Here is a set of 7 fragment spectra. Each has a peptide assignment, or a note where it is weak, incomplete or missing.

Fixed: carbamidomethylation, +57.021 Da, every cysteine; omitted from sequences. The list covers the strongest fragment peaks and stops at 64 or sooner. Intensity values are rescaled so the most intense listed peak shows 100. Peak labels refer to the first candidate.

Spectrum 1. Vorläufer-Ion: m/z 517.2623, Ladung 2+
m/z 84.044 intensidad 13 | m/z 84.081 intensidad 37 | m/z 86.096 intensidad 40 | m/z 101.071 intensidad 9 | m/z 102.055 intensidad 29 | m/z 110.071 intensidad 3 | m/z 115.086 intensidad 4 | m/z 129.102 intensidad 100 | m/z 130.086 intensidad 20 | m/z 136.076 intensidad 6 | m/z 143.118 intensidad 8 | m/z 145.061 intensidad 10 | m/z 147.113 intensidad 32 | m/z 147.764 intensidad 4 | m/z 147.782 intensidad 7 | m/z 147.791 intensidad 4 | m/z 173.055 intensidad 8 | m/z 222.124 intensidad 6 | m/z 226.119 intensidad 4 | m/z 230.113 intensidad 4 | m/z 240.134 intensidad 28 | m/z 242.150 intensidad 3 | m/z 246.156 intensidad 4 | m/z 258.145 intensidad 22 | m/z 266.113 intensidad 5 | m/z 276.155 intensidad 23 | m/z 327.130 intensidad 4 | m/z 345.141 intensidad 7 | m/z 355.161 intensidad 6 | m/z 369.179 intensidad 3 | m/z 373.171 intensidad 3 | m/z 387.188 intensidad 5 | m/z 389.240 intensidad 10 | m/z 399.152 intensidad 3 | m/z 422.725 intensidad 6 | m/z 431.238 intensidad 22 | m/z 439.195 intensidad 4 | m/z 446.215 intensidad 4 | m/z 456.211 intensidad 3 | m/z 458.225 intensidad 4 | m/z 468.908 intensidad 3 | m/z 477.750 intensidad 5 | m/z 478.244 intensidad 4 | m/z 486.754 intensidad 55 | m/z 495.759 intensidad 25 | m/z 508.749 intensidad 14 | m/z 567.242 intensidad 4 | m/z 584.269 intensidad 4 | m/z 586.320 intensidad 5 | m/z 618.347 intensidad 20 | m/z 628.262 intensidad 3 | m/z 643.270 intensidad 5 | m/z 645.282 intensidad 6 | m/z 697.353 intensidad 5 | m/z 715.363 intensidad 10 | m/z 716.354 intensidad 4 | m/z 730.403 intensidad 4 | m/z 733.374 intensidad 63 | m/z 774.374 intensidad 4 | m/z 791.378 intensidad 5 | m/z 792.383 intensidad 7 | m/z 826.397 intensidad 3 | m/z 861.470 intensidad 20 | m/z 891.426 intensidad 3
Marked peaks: 84.04 (immonium E-H2O); 84.08 (immonium K-NH3); 86.10 (immonium L/I); 101.07 (immonium Q); 102.06 (immonium E); 129.10 (y1-H2O); 130.09 (y1-NH3); 147.11 (y1); 258.15 (y2-H2O); 276.16 (y2); 327.13 (int(DTQ-H2O)); 345.14 (int(DTQ)); 387.19 (a3); 389.24 (y3); 422.73 (y7-NH3(2+)); 431.24 (y7(2+)); 458.23 (int(DTQI)); 618.35 (y5); 715.36 (y6-H2O); 716.35 (y6-NH3); 733.37 (y6); 861.47 (y7)
Putative peptide: [+42.0106]-EKDTQIEK isolated at M+1 (90%)

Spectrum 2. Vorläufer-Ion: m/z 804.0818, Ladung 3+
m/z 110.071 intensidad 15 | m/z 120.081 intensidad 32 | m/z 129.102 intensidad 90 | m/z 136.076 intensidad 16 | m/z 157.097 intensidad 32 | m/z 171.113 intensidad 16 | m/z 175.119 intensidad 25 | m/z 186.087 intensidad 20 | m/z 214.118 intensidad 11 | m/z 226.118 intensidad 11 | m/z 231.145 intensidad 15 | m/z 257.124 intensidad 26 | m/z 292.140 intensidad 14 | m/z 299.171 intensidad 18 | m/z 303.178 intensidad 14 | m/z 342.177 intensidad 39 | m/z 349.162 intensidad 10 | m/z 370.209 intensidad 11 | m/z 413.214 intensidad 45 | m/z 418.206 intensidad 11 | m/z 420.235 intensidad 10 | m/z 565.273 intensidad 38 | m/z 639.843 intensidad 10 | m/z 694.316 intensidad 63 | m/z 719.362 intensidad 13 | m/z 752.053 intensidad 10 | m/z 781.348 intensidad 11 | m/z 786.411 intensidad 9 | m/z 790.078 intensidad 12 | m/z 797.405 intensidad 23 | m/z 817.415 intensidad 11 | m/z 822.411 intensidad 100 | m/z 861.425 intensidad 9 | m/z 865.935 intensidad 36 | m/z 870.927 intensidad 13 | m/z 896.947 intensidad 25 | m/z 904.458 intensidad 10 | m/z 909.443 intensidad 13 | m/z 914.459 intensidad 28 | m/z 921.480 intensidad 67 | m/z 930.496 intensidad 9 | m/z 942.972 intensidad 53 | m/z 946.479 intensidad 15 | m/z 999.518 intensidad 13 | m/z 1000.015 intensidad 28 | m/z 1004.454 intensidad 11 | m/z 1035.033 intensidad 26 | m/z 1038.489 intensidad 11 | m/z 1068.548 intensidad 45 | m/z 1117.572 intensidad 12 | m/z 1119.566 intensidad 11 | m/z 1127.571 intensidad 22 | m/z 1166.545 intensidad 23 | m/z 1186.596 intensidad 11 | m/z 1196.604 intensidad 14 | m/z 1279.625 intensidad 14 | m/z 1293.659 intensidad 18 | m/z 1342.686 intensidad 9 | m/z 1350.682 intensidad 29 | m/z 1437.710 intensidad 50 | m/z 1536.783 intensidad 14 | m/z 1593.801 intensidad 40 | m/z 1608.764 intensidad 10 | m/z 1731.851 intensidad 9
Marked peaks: 110.07 (immonium H); 120.08 (immonium F); 129.10 (int(GV-CO)); 157.10 (int(GV)); 171.11 (int(LG)); 175.12 (y1); 226.12 (int(PQ)); 292.14 (int(GPH)); 349.16 (int(GPHG)); 418.21 (y3); 565.27 (y4); 694.32 (y5); 719.36 (y12(2+)); 797.41 (y14(2+)); 817.42 (b8); 822.41 (y6); 865.94 (y15(2+)); 904.46 (y7-NH3); 914.46 (y16(2+)); 921.48 (y7); 942.97 (y17(2+)); 999.52 (y18(2+)); 1000.02 (y18(2+)+i); 1035.03 (y19(2+)); 1068.55 (y8); 1117.57 (b12); 1196.60 (y9); 1293.66 (y10); 1342.69 (b14); 1350.68 (y11); 1437.71 (y12); 1536.78 (y13); 1593.80 (y14)
Putative peptide: [+42.0106]-IGQ[+0.9840]ALGPHGVSGPQFVKEFNER (85%)

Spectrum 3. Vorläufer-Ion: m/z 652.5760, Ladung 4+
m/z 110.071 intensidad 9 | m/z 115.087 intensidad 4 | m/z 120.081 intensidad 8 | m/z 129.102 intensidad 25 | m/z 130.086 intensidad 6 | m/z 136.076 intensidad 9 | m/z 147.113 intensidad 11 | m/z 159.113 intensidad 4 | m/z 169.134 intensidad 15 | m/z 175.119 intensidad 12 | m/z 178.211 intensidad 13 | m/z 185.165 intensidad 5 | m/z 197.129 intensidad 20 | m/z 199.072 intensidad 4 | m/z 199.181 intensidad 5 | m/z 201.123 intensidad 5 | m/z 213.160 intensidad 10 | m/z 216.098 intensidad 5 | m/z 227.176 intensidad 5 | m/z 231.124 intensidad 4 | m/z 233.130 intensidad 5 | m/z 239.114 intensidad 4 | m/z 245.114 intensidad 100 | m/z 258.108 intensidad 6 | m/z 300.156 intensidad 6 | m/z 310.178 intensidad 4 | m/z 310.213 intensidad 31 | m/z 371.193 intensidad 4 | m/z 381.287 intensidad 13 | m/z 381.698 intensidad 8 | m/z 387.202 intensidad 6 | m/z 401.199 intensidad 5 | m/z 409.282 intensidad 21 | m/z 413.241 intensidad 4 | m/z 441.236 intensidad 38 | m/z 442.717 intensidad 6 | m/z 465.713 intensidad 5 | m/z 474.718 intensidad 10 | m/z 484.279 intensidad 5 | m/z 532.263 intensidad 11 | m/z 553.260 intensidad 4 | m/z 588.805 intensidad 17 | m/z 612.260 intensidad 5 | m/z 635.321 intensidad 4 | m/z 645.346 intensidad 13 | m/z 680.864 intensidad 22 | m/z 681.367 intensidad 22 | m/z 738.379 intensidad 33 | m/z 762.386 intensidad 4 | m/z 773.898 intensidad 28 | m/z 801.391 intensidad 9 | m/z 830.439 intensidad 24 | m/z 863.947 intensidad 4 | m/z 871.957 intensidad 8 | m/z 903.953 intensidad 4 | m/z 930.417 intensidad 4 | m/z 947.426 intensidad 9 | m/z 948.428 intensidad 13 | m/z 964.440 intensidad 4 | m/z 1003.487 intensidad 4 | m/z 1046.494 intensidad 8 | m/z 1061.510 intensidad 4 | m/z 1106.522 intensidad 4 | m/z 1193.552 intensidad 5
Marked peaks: 110.07 (immonium H); 136.08 (immonium Y); 175.12 (y1); 258.11 (int(ADA)); 300.16 (int(LAD)); 371.19 (int(LADA)); 381.70 (y6(2+)); 401.20 (b7(2+)); 413.24 (int(DALI)); 465.71 (b8-H2O(2+)); 474.72 (b8(2+)); 532.26 (y9(2+)); 588.81 (y10(2+)); 645.35 (y11(2+)); 680.86 (y12(2+)); 681.37 (y12(2+)+i); 738.38 (y13(2+)); 762.39 (y6); 773.90 (y14(2+)); 801.39 (b7); 830.44 (y15(2+)); 871.96 (y16-CH4SO(2+)); 903.95 (y16(2+)); 930.42 (b8-H2O); 947.43 (y8-NH3); 948.43 (b8); 964.44 (y8); 1046.49 (y9-NH3); 1061.51 (b9)
Putative peptide: KHTSSPYM[+15.9949]LADALIVSDTTNRDR (99%)

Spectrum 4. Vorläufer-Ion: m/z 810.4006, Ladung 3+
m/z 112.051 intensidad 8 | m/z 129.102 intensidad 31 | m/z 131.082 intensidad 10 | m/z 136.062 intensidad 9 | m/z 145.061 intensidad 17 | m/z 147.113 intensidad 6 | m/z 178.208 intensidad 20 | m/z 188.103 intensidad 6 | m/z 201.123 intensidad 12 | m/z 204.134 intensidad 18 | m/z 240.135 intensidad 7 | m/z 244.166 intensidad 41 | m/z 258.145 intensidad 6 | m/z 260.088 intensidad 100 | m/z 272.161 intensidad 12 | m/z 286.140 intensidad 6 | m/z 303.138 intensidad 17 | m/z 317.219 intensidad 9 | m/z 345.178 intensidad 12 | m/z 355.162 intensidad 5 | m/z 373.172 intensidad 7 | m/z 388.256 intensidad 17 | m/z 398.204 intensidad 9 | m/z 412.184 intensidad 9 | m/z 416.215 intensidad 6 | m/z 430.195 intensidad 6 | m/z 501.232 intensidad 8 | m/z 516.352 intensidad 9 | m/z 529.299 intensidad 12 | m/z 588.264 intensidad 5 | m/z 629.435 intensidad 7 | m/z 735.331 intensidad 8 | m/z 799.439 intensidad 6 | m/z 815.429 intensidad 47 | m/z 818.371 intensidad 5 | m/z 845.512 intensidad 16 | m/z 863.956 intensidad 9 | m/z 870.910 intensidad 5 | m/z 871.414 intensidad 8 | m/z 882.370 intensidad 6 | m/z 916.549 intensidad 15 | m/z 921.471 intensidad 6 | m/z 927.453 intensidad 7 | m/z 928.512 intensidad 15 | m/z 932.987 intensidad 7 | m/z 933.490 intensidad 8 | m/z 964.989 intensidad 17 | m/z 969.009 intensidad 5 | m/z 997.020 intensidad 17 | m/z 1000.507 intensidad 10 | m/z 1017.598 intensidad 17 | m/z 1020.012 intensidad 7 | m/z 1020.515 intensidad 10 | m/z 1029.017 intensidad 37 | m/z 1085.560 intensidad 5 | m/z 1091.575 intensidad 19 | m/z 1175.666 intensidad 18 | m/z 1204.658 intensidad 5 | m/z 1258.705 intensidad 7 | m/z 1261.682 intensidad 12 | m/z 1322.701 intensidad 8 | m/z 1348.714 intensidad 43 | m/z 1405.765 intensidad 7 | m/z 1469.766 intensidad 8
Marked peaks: 129.10 (y1-H2O); 145.06 (b2); 147.11 (y1); 204.13 (y2); 240.14 (int(EK-H2O)); 258.15 (int(EK)); 260.09 (b3); 286.14 (int(GDL)); 317.22 (y3); 345.18 (a4); 355.16 (b4-H2O); 373.17 (b4); 388.26 (y4); 412.18 (b5-H2O); 430.20 (b5); 501.23 (b6); 516.35 (y5); 588.26 (b7); 629.44 (y6); 799.44 (y15(2+)); 845.51 (y8); 863.96 (y16(2+)); 916.55 (y9); 921.47 (y17(2+)); 932.99 (y18-CH4SO(2+)); 933.49 (y18-CH4SO(2+)+i); 964.99 (y18(2+)); 997.02 (y20-CH4SO(2+)); 1000.51 (y19(2+)); 1017.60 (y10); 1020.01 (y20-H2O(2+)); 1020.52 (y20-H2O(2+)+i); 1029.02 (y20(2+)); 1085.56 (y21(2+)); 1175.67 (y12); 1258.71 (y13-CH4SO); 1322.70 (y13); 1405.77 (y14-CH4SO); 1469.77 (y14)
Putative peptide: SGDLGASDEKFM[+15.9949]GTTASELKAIGK (99%)

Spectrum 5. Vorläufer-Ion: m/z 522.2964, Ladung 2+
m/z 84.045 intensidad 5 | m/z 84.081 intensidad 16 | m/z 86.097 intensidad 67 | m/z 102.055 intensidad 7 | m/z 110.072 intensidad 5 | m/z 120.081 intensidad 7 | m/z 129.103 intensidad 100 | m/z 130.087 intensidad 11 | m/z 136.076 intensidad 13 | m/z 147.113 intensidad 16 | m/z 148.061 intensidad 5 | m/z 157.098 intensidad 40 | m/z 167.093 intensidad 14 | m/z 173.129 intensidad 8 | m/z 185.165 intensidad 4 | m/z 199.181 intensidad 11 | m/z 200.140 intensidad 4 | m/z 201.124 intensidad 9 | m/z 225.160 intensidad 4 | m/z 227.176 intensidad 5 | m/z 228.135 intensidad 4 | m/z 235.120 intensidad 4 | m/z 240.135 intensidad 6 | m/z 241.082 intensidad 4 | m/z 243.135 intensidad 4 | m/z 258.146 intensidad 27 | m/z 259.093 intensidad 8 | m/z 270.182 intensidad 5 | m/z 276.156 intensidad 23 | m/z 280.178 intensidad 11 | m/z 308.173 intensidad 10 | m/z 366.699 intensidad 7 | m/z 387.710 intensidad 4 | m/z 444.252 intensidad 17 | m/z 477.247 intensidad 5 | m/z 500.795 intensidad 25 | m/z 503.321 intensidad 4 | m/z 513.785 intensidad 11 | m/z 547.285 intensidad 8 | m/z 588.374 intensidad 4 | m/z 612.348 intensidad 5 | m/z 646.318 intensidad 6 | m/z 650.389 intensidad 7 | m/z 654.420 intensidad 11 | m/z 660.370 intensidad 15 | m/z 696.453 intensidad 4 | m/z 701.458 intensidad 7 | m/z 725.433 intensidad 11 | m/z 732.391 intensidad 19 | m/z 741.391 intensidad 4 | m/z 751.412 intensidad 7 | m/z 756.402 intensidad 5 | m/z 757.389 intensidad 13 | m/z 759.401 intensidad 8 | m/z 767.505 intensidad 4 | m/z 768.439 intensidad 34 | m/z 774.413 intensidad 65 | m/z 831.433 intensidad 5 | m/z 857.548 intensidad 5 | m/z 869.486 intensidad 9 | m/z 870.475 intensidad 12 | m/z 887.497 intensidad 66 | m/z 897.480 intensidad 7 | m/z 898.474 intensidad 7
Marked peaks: 84.05 (immonium E-H2O); 84.08 (immonium K-NH3); 86.10 (immonium L/I); 102.06 (immonium E); 129.10 (y1-H2O); 130.09 (y1-NH3); 147.11 (y1); 200.14 (int(LN-CO)); 228.14 (int(LN)); 258.15 (y2-H2O); 276.16 (y2); 387.71 (y6(2+)); 444.25 (y7(2+)); 547.29 (y4); 660.37 (y5); 756.40 (y6-H2O); 757.39 (y6-NH3); 774.41 (y6); 869.49 (y7-H2O); 870.48 (y7-NH3); 887.50 (y7)
Putative peptide: [+42.0106]-ILNLRDEK isolated at M+1 (90%)

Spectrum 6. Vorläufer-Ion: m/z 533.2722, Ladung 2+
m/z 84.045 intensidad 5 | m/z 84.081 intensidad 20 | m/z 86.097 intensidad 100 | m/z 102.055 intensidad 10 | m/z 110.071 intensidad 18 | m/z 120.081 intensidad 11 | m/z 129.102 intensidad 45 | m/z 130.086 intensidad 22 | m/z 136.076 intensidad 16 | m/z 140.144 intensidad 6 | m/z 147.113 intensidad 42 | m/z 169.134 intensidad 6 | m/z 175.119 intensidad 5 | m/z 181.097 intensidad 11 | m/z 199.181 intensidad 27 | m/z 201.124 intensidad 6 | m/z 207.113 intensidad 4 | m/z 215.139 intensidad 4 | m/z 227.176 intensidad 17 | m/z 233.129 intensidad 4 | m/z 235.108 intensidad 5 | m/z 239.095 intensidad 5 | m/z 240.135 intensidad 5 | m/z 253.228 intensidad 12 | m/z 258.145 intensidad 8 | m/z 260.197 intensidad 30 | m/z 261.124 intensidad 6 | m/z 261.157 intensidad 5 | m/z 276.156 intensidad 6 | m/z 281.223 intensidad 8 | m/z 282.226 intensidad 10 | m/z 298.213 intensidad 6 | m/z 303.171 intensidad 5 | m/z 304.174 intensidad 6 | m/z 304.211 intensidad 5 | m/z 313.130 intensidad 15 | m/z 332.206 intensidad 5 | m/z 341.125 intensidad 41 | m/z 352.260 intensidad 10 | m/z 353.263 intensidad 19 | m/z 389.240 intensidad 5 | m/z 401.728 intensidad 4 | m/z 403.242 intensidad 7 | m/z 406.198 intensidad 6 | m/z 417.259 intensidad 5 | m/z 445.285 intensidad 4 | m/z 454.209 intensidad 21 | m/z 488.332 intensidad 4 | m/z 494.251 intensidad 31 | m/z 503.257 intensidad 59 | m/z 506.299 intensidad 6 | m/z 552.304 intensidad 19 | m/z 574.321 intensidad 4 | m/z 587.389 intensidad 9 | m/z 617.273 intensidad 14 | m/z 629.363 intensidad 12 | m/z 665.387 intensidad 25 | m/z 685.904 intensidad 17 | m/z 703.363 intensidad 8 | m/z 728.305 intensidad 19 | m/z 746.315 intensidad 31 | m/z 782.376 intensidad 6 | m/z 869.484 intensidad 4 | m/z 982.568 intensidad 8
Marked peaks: 84.05 (immonium E-H2O); 84.08 (immonium K-NH3); 86.10 (immonium L/I); 102.06 (immonium E); 129.10 (y1-H2O); 130.09 (y1-NH3); 136.08 (immonium Y); 147.11 (y1); 258.15 (a2); 260.20 (y2); 406.20 (int(IEY)); 552.30 (y4); 665.39 (y5)
Putative peptide: [+42.0106]-KDN[+0.9840]IEYLK (85%)

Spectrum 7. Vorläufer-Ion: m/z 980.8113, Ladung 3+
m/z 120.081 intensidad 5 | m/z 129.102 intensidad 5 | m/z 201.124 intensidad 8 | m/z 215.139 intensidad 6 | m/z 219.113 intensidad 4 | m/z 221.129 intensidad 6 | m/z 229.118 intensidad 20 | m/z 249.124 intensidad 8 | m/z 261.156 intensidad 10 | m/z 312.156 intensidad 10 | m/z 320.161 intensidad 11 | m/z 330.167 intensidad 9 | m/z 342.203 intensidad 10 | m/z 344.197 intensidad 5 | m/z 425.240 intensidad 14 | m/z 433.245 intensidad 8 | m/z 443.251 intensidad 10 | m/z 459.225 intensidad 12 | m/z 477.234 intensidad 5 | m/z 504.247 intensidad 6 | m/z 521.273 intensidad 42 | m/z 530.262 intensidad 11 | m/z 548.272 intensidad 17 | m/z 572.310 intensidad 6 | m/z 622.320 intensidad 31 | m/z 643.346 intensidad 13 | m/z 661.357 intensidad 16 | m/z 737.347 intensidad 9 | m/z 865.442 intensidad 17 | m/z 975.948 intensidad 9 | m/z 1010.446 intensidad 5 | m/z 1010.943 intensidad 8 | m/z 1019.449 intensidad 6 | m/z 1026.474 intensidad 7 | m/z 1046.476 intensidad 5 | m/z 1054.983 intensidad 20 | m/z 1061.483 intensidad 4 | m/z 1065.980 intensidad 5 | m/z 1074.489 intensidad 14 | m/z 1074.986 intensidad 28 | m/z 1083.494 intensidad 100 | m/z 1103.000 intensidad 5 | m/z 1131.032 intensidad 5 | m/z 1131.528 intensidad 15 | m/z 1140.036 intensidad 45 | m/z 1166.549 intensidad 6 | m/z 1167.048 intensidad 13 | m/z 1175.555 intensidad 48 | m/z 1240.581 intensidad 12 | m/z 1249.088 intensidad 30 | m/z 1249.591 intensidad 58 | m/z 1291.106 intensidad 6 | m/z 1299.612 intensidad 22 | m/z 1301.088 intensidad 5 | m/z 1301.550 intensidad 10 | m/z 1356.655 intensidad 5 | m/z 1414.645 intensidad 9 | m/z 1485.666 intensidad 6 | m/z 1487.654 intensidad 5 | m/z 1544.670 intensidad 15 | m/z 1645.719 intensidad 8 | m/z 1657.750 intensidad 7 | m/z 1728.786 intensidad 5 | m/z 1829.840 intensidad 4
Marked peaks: no ion series assigned
Putative peptide: no peptide assigned

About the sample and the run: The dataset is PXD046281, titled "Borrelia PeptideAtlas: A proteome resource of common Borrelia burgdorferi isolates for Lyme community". The sample is from Borreliella burgdorferi. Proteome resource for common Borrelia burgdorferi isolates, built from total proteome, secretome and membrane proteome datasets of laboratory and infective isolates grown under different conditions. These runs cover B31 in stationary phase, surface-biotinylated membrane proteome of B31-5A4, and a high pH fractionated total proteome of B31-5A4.